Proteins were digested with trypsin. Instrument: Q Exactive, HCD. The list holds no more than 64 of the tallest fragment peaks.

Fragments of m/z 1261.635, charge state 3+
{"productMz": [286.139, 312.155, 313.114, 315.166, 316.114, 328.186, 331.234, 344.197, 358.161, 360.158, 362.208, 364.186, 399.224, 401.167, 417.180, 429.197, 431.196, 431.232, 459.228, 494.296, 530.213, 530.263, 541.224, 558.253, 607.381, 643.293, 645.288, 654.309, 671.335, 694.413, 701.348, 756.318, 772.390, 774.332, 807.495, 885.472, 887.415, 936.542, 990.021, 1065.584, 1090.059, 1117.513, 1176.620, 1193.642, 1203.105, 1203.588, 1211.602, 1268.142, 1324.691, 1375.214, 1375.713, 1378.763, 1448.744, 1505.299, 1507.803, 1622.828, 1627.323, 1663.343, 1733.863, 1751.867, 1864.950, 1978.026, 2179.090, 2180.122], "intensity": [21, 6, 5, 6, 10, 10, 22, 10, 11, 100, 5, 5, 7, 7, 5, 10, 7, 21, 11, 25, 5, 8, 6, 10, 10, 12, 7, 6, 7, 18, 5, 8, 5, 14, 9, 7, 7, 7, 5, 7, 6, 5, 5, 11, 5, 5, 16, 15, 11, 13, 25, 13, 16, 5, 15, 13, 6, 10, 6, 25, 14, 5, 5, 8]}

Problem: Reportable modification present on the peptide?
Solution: No.

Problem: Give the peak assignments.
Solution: 331.23 = y3, 494.30 = y4, 607.38 = y5, 694.41 = y6, 807.50 = y7, 936.54 = y8, 1065.58 = y9, 1193.64 = y10, 1378.76 = y12, 1507.80 = y13, 1622.83 = y14, 1751.87 = y15, 1864.95 = y16, 1978.03 = y17, 2179.09 = y19, 1090.06 = y19^2, 1211.60 = y21^2, 1268.14 = y22^2, 1324.69 = y23^2, 1375.21 = y24^2, 1448.74 = y25^2, 1505.30 = y26^2, 1627.32 = y28^2, 360.16 = b3, 459.23 = b4, 530.26 = b5, 645.29 = b6, 774.33 = b7, 887.42 = b8, 1176.62 = y10-17, 1733.86 = y15-18, 756.32 = b7-18, 1117.51 = b10-18, 431.23 = a4, 286.14 = int DVA, 315.17 = int SNL, 316.11 = int ADE, 328.19 = int LDV, 344.20 = int LFT-18, 358.16 = int DEL, 362.21 = int LFT, 364.19 = int SLY, 399.22 = int LDVA, 401.17 = int DVAD, 429.20 = int ADEL, 1375.71 = y24^2 M+1

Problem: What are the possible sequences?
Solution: MLDVADELFTLLNESNLIEDEGKQEELSLYLAK
P(correct): 99%
Next best: none in contention

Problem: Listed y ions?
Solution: y3, y4, y5, y6, y7, y8, y9, y10, y12, y13, y14, y15, y16, y17, y19, y21, y22, y23, y24, y25, y26 and y28.

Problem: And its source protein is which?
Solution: Multidrug DMT transporter permease (VSAL_I0676, B6EGE5), residues 31 to 63.

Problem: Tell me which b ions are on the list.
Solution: b3, b4, b5, b6, b7 and b8.